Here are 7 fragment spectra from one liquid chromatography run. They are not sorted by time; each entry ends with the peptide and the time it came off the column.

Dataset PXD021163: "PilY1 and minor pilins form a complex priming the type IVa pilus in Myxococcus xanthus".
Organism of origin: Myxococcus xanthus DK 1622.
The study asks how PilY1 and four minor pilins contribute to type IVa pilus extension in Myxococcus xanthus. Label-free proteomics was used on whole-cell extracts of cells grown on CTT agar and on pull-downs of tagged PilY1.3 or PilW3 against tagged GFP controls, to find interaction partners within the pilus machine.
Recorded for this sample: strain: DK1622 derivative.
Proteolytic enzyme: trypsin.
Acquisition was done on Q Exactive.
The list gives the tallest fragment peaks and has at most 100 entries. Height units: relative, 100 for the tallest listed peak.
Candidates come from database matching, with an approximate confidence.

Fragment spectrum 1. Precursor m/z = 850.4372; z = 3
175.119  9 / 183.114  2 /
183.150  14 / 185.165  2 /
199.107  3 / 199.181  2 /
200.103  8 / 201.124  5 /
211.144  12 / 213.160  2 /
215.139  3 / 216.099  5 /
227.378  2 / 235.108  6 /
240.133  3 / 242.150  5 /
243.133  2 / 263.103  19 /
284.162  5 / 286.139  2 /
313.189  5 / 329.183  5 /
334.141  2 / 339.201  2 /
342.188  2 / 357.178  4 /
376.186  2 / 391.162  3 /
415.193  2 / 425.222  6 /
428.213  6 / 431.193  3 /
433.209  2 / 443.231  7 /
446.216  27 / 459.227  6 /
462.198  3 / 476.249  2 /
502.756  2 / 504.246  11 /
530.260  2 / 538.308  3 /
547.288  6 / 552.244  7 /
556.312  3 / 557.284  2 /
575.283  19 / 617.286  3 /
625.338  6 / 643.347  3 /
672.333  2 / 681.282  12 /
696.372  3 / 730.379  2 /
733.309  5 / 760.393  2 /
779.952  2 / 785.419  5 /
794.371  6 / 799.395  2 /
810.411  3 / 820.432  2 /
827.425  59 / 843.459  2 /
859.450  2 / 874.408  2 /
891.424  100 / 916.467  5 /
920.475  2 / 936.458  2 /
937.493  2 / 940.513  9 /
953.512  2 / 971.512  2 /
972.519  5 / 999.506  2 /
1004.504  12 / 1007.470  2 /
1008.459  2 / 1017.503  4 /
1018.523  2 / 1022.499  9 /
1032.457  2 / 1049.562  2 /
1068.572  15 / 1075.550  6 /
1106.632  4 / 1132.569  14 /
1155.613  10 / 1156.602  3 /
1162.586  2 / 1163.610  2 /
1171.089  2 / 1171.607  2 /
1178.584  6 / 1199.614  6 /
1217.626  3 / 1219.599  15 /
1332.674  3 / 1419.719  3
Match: FDIGAAPIMTLSLSGALPIEEM[+15.9949]TR - 99%
Marked peaks: 175.119 -> y1, 183.114 -> int(LS-18), 183.150 -> int(PI-28), 200.103 -> int(GAA), 201.124 -> int(LS), 211.144 -> int(PI), 215.139 -> int(TL), 216.099 -> int(SGA), 235.108 -> a2, 240.133 -> int(AAP), 242.150 -> int(IGA), 243.133 -> int(IE), 263.103 -> b2, 286.139 -> int(DIG), 313.189 -> int(IGAA), 329.183 -> int(LSGA), 339.201 -> int(GALP), 342.188 -> int(PIM), 357.178 -> int(DIGA), 376.186 -> b3, 415.193 -> b4-18, 433.209 -> b4, 443.231 -> int(PIMT), 446.216 -> y7^2, 476.249 -> a5, 502.756 -> y8^2, 504.246 -> b5, 547.288 -> a6, 552.244 -> y4, 575.283 -> b6, 617.286 -> y5-64, 643.347 -> int(PIMTLS), 672.333 -> b7, 681.282 -> y5, 785.419 -> b8, 794.371 -> y6, 827.425 -> y7-64, 891.424 -> y7, 916.467 -> b9, 940.513 -> y8-64, 999.506 -> b10-18, 1004.504 -> y8, 1017.503 -> b10, 1068.572 -> y10-64, 1075.550 -> y9, 1132.569 -> y10, 1199.614 -> b12-18, 1217.626 -> b12, 1219.599 -> y11, 1332.674 -> y12, 1419.719 -> y13
RT: 117.8 min

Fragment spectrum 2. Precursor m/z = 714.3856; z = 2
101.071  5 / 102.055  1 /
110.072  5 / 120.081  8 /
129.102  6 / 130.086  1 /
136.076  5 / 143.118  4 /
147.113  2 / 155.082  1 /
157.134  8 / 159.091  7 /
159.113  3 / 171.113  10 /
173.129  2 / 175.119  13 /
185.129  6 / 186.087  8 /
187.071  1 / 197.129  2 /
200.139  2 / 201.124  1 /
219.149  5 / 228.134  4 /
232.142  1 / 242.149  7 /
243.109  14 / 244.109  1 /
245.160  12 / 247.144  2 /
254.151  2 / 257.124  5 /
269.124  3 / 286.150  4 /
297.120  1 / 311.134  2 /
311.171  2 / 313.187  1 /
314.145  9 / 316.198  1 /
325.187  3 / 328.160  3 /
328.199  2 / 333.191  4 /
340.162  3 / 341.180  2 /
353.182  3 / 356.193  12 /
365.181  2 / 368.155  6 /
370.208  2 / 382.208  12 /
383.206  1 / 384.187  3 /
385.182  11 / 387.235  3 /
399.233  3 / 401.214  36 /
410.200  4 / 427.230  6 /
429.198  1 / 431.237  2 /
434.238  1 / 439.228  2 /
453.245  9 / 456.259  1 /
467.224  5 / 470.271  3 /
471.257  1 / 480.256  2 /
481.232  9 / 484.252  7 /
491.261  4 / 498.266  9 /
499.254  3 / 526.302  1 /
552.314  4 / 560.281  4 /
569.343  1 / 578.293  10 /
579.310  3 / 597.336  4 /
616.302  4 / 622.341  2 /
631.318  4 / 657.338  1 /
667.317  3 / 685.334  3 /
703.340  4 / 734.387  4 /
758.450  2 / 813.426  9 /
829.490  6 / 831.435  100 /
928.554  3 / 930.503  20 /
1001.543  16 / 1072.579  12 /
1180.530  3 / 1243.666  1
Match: LGGQAAVPGVSGTWK - 99%
Marked peaks: 101.071 -> immonium Q, 129.102 -> y1-18, 130.086 -> y1-17, 143.118 -> a2, 147.113 -> y1, 155.082 -> int(PG), 159.091 -> immonium W, 171.113 -> b2, 186.087 -> int(GQ), 197.129 -> int(VP), 200.139 -> a3, 228.134 -> b3, 242.149 -> int(AAV), 243.109 -> int(GGQ), 254.151 -> int(VPG), 257.124 -> int(GQA), 314.145 -> int(GGQA), 325.187 -> int(AVPG), 328.160 -> int(GQAA), 328.199 -> a4, 333.191 -> y2, 341.180 -> int(PGVS), 356.193 -> b4, 370.208 -> int(QAAV), 399.233 -> a5, 410.200 -> b5-17, 427.230 -> b5, 434.238 -> y3, 470.271 -> a6, 480.256 -> b6-18, 491.261 -> y4, 498.266 -> b6, 499.254 -> int(PGVSGT), 560.281 -> y5-18, 569.343 -> a7, 578.293 -> y5, 597.336 -> b7, 734.387 -> y7, 813.426 -> y8-18, 831.435 -> y8, 930.503 -> y9, 1001.543 -> y10, 1072.579 -> y11
RT: 51.1 min

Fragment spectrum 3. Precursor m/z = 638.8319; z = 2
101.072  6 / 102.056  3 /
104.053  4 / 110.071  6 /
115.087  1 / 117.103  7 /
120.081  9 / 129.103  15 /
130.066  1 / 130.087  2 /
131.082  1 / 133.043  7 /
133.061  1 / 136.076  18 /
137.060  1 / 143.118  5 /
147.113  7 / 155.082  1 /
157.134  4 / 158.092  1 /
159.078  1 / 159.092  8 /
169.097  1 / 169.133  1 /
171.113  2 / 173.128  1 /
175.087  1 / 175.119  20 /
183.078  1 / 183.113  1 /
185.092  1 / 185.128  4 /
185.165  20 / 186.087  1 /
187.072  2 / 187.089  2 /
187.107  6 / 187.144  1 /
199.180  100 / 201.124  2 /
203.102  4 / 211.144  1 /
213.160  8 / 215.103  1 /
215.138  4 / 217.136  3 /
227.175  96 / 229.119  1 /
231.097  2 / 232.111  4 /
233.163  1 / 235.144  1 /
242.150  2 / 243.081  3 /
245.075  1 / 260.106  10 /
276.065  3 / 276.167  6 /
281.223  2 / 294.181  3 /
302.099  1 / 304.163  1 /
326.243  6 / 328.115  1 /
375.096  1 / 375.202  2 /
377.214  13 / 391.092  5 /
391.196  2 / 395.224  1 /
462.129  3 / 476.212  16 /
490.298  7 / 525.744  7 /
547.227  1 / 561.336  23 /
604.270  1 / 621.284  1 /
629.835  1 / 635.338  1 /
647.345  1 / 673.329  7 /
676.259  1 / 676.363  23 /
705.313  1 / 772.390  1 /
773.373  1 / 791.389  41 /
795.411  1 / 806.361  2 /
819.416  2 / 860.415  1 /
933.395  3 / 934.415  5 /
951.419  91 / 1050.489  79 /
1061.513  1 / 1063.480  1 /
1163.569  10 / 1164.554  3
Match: ILVC[+57.0215]DDALTTR - 99%
Marked peaks: 133.043 -> immonium C(cam), 157.134 -> int(AL-28), 158.092 -> y1-17, 175.119 -> y1, 185.092 -> int(TT-18), 185.128 -> int(AL), 185.165 -> int(LV-28), 187.072 -> int(DA), 187.144 -> int(LT-28), 199.180 -> a2, 203.102 -> int(TT), 213.160 -> int(LV), 215.138 -> int(LT), 227.175 -> b2, 232.111 -> int(VC[+57.0215]-28), 260.106 -> int(VC[+57.0215]), 276.065 -> int(C[+57.0215]D), 276.167 -> y2, 302.099 -> int(DDA), 326.243 -> b3, 377.214 -> y3, 391.092 -> int(C[+57.0215]DD), 462.129 -> int(C[+57.0215]DDA), 476.212 -> y8^2, 490.298 -> y4, 525.744 -> y9^2, 561.336 -> y5, 676.363 -> y6, 773.373 -> y7-18, 791.389 -> y7, 951.419 -> y8, 1050.489 -> y9, 1163.569 -> y10
RT: 46.2 min

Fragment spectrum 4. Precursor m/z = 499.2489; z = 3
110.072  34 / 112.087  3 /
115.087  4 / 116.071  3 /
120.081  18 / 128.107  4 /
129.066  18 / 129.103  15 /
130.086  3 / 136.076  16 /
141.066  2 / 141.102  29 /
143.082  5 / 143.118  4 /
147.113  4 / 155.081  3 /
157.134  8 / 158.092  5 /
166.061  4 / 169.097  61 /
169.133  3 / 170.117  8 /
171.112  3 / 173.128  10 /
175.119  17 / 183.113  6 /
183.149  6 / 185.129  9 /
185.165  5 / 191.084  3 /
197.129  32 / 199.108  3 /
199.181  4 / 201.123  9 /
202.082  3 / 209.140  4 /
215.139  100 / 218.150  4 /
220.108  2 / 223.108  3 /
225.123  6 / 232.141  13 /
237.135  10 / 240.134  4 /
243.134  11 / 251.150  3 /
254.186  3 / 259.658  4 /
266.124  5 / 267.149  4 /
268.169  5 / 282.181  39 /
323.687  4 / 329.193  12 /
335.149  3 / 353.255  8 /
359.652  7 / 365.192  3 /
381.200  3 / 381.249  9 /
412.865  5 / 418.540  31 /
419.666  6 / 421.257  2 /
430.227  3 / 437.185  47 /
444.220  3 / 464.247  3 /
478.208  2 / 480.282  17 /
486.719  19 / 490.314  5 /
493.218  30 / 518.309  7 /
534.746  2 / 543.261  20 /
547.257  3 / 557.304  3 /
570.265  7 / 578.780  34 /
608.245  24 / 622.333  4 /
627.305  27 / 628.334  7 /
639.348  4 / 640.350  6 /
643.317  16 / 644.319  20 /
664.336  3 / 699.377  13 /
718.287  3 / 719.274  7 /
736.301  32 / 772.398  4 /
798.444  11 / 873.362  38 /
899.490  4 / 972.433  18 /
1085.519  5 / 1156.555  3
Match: EIPAIVHQDGTC[+57.0215]R - 99%
Marked peaks: 110.072 -> immonium H, 112.087 -> immonium R-17, 141.102 -> int(PA-28), 157.134 -> int(AI-28), 158.092 -> y1-17, 169.097 -> int(PA), 175.119 -> y1, 185.129 -> int(AI), 209.140 -> int(VH-28), 215.139 -> a2, 225.123 -> b2-18, 237.135 -> int(VH), 243.134 -> b2, 266.124 -> int(HQ), 282.181 -> int(IPA), 335.149 -> y2, 359.652 -> y6-18^2, 365.192 -> int(VHQ), 381.249 -> int(PAIV), 418.540 -> y11^3, 421.257 -> int(AIVH), 437.185 -> y7^2, 478.208 -> y8-17^2, 486.719 -> y8^2, 493.218 -> y4, 518.309 -> int(PAIVH), 534.746 -> y9-17^2, 543.261 -> y9^2, 570.265 -> y10-17^2, 578.780 -> y10^2, 608.245 -> y5, 627.305 -> y11^2, 718.287 -> y6-18, 719.274 -> y6-17, 736.301 -> y6, 873.362 -> y7, 972.433 -> y8, 1085.519 -> y9, 1156.555 -> y10
RT: 31.6 min

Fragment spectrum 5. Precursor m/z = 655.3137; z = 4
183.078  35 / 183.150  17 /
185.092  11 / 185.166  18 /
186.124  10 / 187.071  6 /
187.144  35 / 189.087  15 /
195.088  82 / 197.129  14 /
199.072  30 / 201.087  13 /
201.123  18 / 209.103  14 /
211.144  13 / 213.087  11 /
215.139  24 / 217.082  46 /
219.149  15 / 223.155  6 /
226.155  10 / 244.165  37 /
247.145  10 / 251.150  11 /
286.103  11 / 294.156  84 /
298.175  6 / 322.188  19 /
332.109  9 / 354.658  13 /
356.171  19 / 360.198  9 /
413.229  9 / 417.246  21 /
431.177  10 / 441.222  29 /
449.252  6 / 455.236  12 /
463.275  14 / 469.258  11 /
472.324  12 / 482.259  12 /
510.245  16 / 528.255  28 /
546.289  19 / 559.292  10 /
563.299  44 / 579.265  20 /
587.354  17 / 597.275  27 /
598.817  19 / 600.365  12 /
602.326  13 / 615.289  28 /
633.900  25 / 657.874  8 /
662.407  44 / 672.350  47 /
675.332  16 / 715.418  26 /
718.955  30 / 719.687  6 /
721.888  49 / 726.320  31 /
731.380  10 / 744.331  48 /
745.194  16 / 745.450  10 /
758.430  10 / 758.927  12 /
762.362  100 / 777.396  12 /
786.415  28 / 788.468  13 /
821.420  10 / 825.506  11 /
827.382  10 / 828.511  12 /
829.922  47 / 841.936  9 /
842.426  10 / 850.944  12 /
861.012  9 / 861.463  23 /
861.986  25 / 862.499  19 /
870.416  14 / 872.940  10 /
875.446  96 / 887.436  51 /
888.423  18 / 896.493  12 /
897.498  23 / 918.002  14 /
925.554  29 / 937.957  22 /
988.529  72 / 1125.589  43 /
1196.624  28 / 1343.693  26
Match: GHVFSSETDSEVFAHLISEELER - 99%
Marked peaks: 189.087 -> int(SE-28), 195.088 -> b2, 199.072 -> int(SE-18), 201.123 -> int(IS), 209.103 -> int(AH), 217.082 -> int(SE), 219.149 -> int(VF-28), 223.155 -> int(HL-28), 247.145 -> int(VF), 251.150 -> int(HL), 294.156 -> b3, 322.188 -> int(AHL), 332.109 -> int(DSE), 356.171 -> int(FAH), 413.229 -> a4, 417.246 -> y3, 431.177 -> int(DSEV), 441.222 -> b4, 455.236 -> int(VFAH), 469.258 -> int(FAHL), 510.245 -> b5-18, 528.255 -> b5, 546.289 -> y4, 563.299 -> y9^2, 597.275 -> b6-18, 598.817 -> y10^2, 615.289 -> b6, 672.350 -> y11^2, 675.332 -> y5, 721.888 -> y12^2, 726.320 -> b7-18, 744.331 -> b7, 762.362 -> y6, 777.396 -> y13-18^2, 786.415 -> y13^2, 829.922 -> y14^2, 875.446 -> y7, 887.436 -> y15^2, 937.957 -> y16^2, 988.529 -> y8, 1125.589 -> y9, 1196.624 -> y10, 1343.693 -> y11
RT: 93.3 min

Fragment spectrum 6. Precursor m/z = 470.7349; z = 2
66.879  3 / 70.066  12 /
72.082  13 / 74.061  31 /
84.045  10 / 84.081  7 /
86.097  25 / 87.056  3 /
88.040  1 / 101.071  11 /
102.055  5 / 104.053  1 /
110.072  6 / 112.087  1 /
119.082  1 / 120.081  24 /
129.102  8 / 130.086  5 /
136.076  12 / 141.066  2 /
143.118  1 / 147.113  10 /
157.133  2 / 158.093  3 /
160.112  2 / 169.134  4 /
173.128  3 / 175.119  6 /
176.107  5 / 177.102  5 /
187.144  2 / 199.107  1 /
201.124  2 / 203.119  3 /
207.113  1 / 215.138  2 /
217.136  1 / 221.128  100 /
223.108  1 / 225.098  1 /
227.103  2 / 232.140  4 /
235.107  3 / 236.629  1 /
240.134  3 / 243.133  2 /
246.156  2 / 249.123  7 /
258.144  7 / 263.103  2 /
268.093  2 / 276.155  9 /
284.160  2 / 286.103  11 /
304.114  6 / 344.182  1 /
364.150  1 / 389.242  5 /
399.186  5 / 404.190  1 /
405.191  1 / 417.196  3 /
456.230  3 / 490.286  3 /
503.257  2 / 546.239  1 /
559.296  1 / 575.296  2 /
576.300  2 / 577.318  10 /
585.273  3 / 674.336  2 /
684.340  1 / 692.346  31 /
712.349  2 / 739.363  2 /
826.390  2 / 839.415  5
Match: TFDSTLEK - 99%
Marked peaks: 74.061 -> a1, 84.045 -> immonium E-18, 84.081 -> immonium K-17, 86.097 -> immonium L/I, 88.040 -> immonium D, 102.055 -> immonium E, 120.081 -> immonium F, 129.102 -> y1-18, 130.086 -> y1-17, 147.113 -> y1, 187.144 -> int(TL-28), 215.138 -> int(TL), 221.128 -> a2, 235.107 -> int(FD-28), 243.133 -> int(LE), 249.123 -> b2, 258.144 -> y2-18, 263.103 -> int(FD), 276.155 -> y2, 286.103 -> int(DST-18), 304.114 -> int(DST), 344.182 -> int(TLE), 364.150 -> b3, 389.242 -> y3, 417.196 -> int(DSTL), 490.286 -> y4, 577.318 -> y5, 674.336 -> y6-18, 692.346 -> y6, 839.415 -> y7
RT: 24.1 min

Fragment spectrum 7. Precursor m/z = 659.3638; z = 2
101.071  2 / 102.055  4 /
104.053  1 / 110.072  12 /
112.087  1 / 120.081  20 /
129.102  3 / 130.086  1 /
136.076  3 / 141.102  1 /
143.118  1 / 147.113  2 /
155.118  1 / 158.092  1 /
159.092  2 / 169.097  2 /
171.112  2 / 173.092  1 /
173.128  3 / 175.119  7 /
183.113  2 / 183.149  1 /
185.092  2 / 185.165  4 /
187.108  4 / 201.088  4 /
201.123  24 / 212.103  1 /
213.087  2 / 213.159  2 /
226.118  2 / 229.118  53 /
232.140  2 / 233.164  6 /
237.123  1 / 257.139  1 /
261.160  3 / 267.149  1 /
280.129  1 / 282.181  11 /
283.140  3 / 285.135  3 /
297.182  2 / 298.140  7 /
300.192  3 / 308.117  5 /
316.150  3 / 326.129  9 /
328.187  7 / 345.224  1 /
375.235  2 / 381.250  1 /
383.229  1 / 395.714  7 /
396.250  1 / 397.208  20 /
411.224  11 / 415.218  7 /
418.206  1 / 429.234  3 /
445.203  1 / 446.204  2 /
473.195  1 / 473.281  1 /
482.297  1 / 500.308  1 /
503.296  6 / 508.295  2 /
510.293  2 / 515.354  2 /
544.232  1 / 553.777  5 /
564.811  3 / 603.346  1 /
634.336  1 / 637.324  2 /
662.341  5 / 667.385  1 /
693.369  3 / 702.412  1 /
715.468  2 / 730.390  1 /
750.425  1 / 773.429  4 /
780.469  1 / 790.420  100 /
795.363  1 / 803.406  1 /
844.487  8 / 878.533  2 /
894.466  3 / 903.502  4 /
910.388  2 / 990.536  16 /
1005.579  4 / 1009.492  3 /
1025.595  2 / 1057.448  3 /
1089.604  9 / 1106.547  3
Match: VEVSIPGQYLGR - 99%
Marked peaks: 101.071 -> immonium Q, 102.055 -> immonium E, 112.087 -> immonium R-17, 136.076 -> immonium Y, 143.118 -> int(LG-28), 158.092 -> y1-17, 169.097 -> int(VS-18), 171.112 -> int(LG), 175.119 -> y1, 187.108 -> int(VS), 201.123 -> a2, 229.118 -> b2, 232.140 -> y2, 283.140 -> int(PGQ), 298.140 -> int(EVS-18), 300.192 -> a3, 316.150 -> int(EVS), 328.187 -> b3, 345.224 -> y3, 395.714 -> y7^2, 397.208 -> b4-18, 415.218 -> b4, 429.234 -> int(EVSI), 446.204 -> int(PGQY), 510.293 -> b5-18, 693.369 -> y6, 790.420 -> y7, 903.502 -> y8, 990.536 -> y9, 1089.604 -> y10
Apparently also in the isolation window: AELPQLEHIIR [z=2] - 201.088 -> b2, 411.224 -> b4, 667.385 -> y5, 780.469 -> y6, 1005.579 -> y8
RT: 60.8 min